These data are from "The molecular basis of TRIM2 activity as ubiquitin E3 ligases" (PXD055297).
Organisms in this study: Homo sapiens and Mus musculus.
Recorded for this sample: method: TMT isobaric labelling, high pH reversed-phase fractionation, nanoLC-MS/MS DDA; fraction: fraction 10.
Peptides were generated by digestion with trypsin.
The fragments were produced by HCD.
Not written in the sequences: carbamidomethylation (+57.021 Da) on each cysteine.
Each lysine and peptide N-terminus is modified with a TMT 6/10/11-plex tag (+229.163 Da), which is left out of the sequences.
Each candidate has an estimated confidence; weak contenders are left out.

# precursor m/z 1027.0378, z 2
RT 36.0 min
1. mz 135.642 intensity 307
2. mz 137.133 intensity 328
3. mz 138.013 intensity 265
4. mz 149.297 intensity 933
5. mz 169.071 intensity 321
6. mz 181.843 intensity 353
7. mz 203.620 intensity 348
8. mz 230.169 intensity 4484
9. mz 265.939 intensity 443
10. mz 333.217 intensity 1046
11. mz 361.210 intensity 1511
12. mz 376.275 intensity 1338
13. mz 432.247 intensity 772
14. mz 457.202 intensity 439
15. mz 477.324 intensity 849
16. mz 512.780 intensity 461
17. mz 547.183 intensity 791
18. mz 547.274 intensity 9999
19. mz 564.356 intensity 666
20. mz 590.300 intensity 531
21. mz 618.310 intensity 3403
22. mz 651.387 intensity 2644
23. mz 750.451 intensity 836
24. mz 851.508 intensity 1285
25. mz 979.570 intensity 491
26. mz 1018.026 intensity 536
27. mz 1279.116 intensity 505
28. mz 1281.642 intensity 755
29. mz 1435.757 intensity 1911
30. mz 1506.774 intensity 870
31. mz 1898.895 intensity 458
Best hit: MADAPGTSNGATVSSTK
Confidence in the match: 0.99
Elemental formula: C79[13C]8H147N21[15N]2O31S | Calculated mass: 2052.0563 Da | Precursor error: +2.3 ppm | Intensity explained: 81% | Bond coverage: 11 of 16 | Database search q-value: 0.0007 | Measured neutral mass: 2052.061 Da | Order not fixed by the main ion series: P5-N9, G10-A11
Ions assigned: 230.169 -> whole tag; 333.217 -> a1; 361.210 -> b1; 376.275 -> y1; 432.247 -> b2; 457.202 -> PGTSN internal; 477.324 -> y2; 547.274 -> b3; 564.356 -> y3; 618.310 -> b4; 651.387 -> y4; 750.451 -> y5; 851.508 -> y6; 979.570 -> y8; 1018.026 -> prec-18^2; 1435.757 -> y13